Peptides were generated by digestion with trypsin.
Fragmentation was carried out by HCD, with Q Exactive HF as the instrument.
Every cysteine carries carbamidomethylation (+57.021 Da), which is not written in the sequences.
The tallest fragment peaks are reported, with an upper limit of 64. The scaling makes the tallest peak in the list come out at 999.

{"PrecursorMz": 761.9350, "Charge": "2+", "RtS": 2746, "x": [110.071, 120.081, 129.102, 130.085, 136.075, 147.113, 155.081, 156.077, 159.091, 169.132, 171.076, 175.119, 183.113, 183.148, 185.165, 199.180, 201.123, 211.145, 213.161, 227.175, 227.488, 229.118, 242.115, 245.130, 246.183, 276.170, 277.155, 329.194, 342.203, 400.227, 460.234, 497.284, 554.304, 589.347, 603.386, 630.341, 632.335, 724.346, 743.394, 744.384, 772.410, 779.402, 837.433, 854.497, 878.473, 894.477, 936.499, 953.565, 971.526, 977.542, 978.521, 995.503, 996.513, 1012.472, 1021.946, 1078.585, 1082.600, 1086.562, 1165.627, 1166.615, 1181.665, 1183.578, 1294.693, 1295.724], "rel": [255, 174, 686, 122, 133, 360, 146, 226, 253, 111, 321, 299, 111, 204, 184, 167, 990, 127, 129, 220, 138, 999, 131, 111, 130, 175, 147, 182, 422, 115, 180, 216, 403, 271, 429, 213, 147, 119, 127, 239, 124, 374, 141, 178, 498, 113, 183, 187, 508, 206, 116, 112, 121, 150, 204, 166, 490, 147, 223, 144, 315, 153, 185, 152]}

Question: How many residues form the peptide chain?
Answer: It contains 13 residues.

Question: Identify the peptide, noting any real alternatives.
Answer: DILVEVNHPFIVK
Estimated confidence: 99%
Other possibilities: none found

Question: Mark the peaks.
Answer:
ion	m/z
imm. H	110.071
imm. F	120.081
y1-18	129.102
y1-17	130.085
y1	147.113
a2	201.123
b2	229.118
y2	246.183
b3	342.203
y5	603.386
b11-18(2+)	630.341
y7	854.497
y8	953.565
y9	1082.600
y10	1181.665
Likely interfering peptide: LDESTVVFNTLER, 2+, precursor 761.89. Ions: y1 175.119, y5 632.335, y6 779.402, y7 878.473, y8 977.542, y9 1078.585, y10 1165.627